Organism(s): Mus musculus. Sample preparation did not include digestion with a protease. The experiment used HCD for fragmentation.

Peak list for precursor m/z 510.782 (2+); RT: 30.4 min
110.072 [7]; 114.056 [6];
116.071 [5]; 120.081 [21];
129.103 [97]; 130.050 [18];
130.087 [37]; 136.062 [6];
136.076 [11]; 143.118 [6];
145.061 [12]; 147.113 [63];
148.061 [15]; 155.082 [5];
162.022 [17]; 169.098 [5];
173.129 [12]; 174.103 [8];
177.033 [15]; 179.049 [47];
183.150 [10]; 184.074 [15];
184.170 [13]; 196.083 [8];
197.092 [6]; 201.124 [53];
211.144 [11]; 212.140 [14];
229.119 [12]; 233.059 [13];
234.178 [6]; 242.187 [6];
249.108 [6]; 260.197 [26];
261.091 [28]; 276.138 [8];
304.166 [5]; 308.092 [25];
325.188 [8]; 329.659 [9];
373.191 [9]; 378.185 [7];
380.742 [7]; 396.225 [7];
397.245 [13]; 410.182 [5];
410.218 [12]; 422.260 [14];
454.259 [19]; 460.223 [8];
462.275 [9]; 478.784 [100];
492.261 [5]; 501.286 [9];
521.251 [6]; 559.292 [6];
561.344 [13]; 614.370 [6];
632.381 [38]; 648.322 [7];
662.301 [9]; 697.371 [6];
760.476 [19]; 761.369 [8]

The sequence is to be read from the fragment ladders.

The uncharged mass of the precursor at m/z 510.782 (2+) is 1019.549 Da.

The y series is read from the C-terminus and starts from water plus a proton (19.018):
y1 147.113: +128.095 = K
y2 260.197: +113.084 = L/I
y4 462.275: +202.078 = a gap, perhaps A + M, or C + V, or D + S, or T + T
y5 561.344: +99.069 = V
y6 632.381: +71.037 = A
y7 760.476: +128.095 = K
Delta mass, final y ion to intact peptide (MH+): 260.08 = a gap, perhaps E + M

b-ion ladder, read starting at the N-terminus, from a single proton (1.007):
b1 114.056: +113.049 = A with the terminal +42.01
b2 261.091: +147.035 = M(+15.99)
b4 460.223: +199.132 = a gap, perhaps A + K
b5 559.292: +99.069 = V
b6 662.301: +103.009 = C
b7 761.369: +99.068 = V
What is left from the last b ion to MH+ less water: 241.18 = a gap, perhaps K + L/I

The peptide matched here is (+42.01)-AM(+15.99)KAVCVLK; its mass is calculated as 1019.551 Da. Caveat: nothing in these steps tells L from I.

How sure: 99%
Assigned peaks:
ion	m/z
y1+	147.113
y2+	260.197
y4+	462.275
y5+	561.344
y6+	632.381
y7+	760.476
y7++	380.742
y8++	454.259
b1+	114.056
b2+	261.091
b4+	460.223
b5+	559.292
b6+	662.301
b7+	761.369
y1-H2O+	129.103
y1-NH3+	130.087
y2-H2O+	242.187
y8-CH4SO++	422.260
b2-CH4SO+	197.092
b3-CH4SO+	325.188
b4-CH4SO+	396.225
b7-CH4SO+	697.371
p-CH4SO++	478.784
internal-AVCV	373.191